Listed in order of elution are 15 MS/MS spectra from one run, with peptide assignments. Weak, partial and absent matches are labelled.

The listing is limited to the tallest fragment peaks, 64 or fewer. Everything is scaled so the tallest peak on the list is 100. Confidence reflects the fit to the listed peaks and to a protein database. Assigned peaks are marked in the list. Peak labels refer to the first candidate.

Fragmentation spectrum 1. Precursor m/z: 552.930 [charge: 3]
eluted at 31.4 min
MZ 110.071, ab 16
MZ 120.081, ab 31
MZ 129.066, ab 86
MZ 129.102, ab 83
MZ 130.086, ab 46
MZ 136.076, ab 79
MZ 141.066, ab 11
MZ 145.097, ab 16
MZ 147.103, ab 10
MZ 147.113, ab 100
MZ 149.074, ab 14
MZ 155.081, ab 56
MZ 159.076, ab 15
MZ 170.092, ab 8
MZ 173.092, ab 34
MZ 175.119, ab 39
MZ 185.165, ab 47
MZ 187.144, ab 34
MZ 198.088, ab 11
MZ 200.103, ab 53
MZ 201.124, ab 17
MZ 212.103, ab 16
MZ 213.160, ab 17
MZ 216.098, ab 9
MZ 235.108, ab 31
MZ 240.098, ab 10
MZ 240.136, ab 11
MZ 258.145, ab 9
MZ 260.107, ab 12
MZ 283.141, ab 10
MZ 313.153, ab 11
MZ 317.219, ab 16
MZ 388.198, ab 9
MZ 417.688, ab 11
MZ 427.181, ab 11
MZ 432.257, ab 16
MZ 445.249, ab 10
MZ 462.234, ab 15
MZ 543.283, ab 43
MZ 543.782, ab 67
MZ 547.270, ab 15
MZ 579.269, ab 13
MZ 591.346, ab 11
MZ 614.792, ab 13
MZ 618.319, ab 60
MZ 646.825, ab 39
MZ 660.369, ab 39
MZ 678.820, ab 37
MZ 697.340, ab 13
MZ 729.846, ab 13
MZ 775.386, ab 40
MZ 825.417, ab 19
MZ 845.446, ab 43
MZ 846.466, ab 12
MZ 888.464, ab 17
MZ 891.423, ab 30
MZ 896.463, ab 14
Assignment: no peptide assigned

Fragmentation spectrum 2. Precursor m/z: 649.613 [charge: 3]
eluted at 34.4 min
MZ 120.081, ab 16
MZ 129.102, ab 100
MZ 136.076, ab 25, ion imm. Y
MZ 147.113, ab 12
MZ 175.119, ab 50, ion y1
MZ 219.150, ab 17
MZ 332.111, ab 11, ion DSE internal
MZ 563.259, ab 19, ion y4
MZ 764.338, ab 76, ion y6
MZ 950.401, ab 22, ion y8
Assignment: YKDSELNM(ox)GENSC(cam)IDR, probability 0.90
Theoretical neutral mass: 1945.8146 Da
Intensity explained: 58%
Backbone bonds with an ion: 4 of 15
Source protein: Mitochondrial import inner membrane translocase subunit (TIM10, Q9XGY1)
Protein positions: 44-59

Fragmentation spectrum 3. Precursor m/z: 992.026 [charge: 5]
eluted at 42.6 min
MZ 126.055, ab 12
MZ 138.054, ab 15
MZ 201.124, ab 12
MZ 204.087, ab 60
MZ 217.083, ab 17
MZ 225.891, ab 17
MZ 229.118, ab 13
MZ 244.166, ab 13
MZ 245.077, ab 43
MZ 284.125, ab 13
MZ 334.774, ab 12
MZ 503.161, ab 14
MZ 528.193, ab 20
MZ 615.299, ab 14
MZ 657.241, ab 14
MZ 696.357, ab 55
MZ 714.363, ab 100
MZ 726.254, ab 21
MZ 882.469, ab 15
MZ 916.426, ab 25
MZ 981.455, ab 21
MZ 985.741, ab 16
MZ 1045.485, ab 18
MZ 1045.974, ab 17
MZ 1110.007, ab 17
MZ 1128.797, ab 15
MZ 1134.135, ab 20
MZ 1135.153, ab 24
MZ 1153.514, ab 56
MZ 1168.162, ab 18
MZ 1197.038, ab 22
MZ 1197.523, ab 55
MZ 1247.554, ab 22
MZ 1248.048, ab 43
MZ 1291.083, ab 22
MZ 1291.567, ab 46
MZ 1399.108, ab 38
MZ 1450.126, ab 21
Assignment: unassigned

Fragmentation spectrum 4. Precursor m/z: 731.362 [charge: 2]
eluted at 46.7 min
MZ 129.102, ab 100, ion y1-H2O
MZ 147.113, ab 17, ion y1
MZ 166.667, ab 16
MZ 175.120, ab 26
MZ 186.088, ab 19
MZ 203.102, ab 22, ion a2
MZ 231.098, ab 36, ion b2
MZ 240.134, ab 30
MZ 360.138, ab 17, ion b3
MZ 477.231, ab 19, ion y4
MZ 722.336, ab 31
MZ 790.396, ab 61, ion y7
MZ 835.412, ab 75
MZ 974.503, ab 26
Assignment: TEEQAIELANDTK, probability 0.90
Theoretical neutral mass: 1460.6995 Da
Intensity explained: 55%
Backbone bonds with an ion: 5 of 12

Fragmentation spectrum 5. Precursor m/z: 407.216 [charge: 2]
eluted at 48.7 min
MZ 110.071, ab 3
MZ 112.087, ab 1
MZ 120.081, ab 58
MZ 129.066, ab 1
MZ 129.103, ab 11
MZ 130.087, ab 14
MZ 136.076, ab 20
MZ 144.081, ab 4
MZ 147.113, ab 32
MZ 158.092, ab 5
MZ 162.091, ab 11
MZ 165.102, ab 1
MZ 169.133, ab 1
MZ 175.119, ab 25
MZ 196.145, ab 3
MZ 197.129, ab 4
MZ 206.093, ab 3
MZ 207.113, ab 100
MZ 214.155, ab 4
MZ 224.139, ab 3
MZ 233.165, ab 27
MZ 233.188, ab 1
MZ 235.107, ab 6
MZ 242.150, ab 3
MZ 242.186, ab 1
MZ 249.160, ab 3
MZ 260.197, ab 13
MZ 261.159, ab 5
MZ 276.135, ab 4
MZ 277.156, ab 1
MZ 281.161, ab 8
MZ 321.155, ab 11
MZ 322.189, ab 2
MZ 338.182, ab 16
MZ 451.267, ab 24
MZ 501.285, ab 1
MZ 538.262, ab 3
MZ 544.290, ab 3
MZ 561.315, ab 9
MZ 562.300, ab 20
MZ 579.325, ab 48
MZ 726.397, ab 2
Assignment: none found

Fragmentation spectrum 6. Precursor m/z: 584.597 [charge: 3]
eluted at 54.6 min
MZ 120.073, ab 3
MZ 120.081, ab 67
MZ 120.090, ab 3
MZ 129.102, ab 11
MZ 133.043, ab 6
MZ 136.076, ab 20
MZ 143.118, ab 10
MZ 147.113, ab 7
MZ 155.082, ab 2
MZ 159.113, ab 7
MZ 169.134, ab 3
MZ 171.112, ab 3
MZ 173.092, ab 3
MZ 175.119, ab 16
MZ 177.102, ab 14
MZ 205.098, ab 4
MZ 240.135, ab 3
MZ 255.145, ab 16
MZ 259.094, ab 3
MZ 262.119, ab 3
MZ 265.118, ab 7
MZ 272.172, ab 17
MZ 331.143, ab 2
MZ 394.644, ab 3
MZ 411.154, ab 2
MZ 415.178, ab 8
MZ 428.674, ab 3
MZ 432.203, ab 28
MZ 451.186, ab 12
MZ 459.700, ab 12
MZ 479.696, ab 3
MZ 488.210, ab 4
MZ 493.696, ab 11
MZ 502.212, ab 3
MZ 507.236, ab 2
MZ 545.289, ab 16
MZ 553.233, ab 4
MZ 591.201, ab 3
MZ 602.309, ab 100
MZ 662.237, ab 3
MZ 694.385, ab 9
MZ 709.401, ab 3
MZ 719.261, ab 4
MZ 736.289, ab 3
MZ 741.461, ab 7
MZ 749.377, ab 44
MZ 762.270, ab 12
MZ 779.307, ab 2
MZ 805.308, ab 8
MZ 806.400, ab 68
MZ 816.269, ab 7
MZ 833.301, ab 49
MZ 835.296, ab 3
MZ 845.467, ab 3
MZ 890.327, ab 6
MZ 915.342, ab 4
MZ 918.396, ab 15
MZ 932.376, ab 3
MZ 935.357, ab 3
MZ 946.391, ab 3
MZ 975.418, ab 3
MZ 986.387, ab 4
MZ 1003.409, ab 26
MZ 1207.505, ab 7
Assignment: unidentified

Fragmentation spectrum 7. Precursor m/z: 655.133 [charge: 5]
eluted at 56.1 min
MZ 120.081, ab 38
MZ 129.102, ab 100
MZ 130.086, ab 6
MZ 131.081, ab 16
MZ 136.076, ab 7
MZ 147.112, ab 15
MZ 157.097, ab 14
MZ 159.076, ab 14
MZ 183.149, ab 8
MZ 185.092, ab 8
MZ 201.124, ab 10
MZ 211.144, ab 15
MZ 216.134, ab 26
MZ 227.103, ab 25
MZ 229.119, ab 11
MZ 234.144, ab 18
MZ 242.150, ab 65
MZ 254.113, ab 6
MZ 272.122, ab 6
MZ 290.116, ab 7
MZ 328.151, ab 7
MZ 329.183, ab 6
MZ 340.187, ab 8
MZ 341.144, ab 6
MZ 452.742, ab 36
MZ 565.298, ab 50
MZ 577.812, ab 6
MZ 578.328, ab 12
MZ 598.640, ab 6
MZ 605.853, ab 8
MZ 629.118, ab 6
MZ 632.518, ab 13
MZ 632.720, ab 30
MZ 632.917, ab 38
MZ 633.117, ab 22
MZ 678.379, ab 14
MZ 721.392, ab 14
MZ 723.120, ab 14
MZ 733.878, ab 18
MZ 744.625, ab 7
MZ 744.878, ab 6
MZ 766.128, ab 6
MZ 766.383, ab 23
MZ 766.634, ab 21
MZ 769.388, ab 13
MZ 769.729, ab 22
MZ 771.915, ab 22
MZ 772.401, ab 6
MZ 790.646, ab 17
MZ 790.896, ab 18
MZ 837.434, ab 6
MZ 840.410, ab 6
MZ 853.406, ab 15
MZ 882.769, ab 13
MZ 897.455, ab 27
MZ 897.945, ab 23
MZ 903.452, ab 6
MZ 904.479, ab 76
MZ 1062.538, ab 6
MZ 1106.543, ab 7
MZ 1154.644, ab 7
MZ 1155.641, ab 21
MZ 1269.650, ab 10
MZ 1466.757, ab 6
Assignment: unknown

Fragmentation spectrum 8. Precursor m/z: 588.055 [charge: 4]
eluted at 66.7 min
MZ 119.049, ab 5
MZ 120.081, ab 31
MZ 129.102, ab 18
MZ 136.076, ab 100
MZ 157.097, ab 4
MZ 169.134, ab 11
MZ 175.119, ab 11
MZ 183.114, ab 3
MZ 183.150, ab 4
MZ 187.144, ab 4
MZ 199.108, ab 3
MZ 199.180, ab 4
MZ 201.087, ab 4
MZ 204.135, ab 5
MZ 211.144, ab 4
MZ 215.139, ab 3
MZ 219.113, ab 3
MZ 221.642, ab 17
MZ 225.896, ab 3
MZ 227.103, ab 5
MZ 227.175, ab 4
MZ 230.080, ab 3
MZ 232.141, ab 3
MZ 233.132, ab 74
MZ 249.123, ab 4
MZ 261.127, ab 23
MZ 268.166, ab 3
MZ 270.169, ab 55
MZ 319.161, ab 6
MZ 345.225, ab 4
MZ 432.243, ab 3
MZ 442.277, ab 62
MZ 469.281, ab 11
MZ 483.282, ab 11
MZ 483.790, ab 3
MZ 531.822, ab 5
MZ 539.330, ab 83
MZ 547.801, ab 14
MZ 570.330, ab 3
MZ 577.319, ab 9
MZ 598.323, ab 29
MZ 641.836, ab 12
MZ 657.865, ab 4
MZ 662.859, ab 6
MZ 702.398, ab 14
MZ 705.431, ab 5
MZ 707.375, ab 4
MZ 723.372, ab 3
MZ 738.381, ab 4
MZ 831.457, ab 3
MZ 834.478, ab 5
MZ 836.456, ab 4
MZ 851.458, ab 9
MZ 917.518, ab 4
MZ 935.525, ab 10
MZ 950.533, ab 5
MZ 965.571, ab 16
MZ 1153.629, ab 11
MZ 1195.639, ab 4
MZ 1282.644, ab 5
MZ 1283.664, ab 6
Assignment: unidentified

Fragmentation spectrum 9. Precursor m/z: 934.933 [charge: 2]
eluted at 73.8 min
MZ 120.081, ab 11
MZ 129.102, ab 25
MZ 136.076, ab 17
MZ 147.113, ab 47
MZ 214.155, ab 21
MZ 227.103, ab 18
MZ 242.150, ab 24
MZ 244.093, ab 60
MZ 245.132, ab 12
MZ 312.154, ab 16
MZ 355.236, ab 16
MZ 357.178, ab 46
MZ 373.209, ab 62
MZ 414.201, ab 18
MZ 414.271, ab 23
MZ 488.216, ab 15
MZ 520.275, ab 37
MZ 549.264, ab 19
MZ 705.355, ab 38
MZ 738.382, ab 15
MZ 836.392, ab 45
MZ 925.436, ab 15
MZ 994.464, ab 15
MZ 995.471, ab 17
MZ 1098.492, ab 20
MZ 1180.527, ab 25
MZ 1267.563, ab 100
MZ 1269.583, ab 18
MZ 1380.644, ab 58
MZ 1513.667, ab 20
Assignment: none found

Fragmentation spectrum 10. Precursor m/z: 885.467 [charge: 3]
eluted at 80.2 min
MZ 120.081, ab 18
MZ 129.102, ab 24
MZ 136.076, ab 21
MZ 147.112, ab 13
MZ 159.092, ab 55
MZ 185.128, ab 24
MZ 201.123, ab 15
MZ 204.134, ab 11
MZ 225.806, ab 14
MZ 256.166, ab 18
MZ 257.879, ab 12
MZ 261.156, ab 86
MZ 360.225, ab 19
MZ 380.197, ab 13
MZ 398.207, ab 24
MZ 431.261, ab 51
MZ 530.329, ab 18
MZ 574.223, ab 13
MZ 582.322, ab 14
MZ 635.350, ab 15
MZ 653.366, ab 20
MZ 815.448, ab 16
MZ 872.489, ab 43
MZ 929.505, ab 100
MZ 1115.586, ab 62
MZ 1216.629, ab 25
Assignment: unassigned

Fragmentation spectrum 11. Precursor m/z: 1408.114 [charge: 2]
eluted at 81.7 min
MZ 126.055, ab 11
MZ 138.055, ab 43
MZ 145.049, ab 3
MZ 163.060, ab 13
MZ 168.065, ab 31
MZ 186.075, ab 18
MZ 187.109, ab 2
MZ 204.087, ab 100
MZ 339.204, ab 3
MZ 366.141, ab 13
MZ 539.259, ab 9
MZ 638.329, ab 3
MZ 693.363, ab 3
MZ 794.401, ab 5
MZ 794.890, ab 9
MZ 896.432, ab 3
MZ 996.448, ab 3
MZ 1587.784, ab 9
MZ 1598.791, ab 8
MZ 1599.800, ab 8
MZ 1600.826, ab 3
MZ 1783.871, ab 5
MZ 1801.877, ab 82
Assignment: not identified

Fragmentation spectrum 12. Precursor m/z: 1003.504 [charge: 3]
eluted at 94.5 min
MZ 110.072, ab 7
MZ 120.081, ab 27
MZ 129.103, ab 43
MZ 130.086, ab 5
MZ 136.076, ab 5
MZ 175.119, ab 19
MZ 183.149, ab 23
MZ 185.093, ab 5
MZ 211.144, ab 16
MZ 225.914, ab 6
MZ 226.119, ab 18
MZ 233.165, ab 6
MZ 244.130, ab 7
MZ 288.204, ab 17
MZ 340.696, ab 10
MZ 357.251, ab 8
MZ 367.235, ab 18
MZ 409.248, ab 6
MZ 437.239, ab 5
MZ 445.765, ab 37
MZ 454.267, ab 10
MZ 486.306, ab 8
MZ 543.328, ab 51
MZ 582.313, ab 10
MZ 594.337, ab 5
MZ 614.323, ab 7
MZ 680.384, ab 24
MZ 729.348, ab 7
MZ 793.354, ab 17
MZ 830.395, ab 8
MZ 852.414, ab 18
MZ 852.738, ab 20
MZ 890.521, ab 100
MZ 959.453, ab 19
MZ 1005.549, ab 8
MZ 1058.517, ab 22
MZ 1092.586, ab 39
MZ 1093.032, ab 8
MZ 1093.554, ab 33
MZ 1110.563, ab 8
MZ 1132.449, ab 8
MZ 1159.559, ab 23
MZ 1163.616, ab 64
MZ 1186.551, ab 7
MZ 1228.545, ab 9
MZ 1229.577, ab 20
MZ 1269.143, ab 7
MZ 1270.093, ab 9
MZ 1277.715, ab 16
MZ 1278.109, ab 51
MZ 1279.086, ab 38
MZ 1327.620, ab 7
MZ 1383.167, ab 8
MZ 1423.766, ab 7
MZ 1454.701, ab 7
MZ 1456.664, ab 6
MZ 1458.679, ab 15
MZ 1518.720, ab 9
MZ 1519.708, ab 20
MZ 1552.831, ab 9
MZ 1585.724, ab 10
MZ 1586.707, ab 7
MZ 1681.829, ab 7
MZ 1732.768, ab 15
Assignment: unidentified
Several fragments fit a peptide of similar m/z: KPTEGPQQMIQVVLNNATVETDNPDLR, charge 3, m/z 1003.18; its peaks: 175.119 is y1, 288.204 is y2, 614.323 is y5, 729.348 is y6, 830.395 is y7, 1058.517 is y9, 1110.563 is b10, 1159.559 is y10, 1458.679 is y13

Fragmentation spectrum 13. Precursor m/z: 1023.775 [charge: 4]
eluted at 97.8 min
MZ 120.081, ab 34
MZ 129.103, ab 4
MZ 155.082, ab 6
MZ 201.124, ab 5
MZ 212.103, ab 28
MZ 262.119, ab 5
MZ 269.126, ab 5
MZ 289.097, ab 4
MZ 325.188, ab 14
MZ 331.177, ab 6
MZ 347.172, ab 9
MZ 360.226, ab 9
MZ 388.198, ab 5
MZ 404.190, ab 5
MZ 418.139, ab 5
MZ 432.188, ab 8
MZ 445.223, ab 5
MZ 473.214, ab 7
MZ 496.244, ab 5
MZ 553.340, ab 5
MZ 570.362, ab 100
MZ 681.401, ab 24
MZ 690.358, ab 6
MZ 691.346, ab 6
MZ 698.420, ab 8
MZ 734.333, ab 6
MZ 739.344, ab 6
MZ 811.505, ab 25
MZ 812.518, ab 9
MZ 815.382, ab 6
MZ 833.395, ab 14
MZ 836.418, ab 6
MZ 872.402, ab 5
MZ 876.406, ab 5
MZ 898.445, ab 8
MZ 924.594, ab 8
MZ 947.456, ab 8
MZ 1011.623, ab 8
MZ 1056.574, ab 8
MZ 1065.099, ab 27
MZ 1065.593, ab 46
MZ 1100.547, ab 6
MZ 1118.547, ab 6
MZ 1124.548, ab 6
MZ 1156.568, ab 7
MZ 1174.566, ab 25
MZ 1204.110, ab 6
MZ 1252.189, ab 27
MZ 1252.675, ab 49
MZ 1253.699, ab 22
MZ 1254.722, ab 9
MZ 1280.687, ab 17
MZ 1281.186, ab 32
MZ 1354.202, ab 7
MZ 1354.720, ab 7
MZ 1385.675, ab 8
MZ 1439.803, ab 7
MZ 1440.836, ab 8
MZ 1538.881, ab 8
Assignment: no reliable match

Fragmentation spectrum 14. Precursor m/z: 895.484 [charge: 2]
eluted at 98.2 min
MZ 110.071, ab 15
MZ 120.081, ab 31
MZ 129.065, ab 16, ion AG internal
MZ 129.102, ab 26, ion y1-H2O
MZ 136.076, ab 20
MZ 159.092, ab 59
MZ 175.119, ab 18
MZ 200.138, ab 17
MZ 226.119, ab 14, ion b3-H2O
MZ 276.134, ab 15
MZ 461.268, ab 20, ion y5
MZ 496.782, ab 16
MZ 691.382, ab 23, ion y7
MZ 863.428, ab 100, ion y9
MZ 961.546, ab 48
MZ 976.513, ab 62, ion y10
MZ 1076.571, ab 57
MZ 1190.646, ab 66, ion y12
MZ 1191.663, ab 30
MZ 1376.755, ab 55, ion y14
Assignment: ATAGLSVTLLGDVMTGGVK, probability 0.90
Theoretical neutral mass: 1788.9655 Da
Intensity explained: 54%
Backbone bonds with an ion: 6 of 18
Source protein: AIG1-type G domain-containing protein (LOC101258108, A0A3Q7FER0)
Protein positions: 1221-1239

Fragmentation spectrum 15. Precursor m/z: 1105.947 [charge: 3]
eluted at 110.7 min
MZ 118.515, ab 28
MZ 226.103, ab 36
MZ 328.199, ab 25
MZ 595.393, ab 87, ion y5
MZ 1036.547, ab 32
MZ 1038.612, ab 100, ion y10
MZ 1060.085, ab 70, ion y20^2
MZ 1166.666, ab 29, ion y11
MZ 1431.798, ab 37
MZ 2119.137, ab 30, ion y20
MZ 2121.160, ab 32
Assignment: GLGGAVASTSLLGIPLGHNSSFLQGPAFAPPLIR, probability 0.60

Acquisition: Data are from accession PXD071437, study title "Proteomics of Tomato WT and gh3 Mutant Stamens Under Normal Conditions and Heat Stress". This one is from Solanum lycopersicum. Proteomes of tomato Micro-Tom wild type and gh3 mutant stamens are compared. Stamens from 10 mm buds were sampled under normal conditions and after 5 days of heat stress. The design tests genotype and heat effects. Experimental condition: strain: Micro-Tom; material: stamens from 10 mm floral buds. Protease: trypsin. The spectra were recorded on Q Exactive.